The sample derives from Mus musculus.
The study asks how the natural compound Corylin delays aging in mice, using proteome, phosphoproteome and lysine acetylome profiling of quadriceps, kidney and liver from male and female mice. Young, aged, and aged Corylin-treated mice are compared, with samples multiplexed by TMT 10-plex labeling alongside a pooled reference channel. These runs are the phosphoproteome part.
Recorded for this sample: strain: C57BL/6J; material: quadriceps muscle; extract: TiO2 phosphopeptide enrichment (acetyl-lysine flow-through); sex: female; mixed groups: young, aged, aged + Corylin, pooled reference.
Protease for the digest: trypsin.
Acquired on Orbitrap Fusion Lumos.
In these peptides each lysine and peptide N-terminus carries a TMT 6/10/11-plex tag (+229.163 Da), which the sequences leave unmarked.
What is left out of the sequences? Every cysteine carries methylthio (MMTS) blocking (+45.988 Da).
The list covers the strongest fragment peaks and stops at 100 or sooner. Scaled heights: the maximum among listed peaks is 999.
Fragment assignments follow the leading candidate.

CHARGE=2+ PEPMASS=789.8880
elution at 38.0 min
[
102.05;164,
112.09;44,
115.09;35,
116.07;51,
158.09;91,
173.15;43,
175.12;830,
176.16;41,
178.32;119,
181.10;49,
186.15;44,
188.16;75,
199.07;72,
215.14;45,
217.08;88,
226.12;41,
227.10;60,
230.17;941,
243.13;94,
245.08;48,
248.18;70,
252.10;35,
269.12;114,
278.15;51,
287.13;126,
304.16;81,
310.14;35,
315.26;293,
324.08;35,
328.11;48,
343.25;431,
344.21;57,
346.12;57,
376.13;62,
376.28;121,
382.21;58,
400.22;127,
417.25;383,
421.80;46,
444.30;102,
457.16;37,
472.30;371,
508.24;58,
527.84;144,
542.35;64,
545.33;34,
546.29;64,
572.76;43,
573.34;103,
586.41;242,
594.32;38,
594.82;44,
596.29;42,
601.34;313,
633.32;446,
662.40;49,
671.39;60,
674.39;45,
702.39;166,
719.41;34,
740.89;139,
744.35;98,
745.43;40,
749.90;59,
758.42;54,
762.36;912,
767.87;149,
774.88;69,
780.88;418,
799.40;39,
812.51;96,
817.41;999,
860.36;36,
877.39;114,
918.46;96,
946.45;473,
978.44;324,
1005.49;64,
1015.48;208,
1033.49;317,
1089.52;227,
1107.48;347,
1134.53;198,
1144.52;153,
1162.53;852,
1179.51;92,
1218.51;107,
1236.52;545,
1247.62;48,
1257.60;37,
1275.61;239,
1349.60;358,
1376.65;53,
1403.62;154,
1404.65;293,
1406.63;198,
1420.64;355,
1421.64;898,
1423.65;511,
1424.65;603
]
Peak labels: y1 at 175.12, y2 at 304.16, y3 at 417.25, y4 at 546.29, y5 at 633.32, y6 at 762.36, y7 at 877.39, y8 at 978.44, y9 at 1107.48, y10 at 1236.52, b1 at 343.25, b2 at 472.30, b3 at 601.34, b4 at 702.39, b5 at 817.41, b6 at 946.45, b7 at 1033.49, b8 at 1162.53, b9 at 1275.61, b10 at 1404.65, y1-NH3 at 158.09, y2-NH3 at 287.13, y3-NH3 at 400.22, y6-H2O at 744.35, y7-NH3 at 860.36, y10-H2O at 1218.51, b5-H2O at 799.40, b7-H2O at 1015.48, b8-H2O at 1144.52, b9-H2O at 1257.60, a1 at 315.26, a2 at 444.30, a3 at 573.34, a4 at 674.39, a6 at 918.46, a7 at 1005.49, a8 at 1134.53, a9 at 1247.62, precursor-H2O 2+ at 780.88, TD-H2O internal at 199.07, Q(deam)L-CO internal at 215.14, TD internal at 217.08, Q(deam)L internal at 243.13, DE internal at 245.08, ETD-H2O internal at 328.11, ETD internal at 346.12, Imm-E at 102.05, Imm-R-NH3 at 112.09, intact tag at 230.17
Peptide candidates:
#1 LEETDESQ(deam)LER	99%
Mods: deamidation on Q8 | Calculated mass: 1577.7624 Da | Precursor mass error: -0.6 ppm | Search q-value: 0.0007 | Protein: Titin (Ttn, A2ASS6) | Location: 1449-1459 | Organism: Mus musculus | Neutral mass: 1577.761 Da | Residues whose order the peaks leave open: none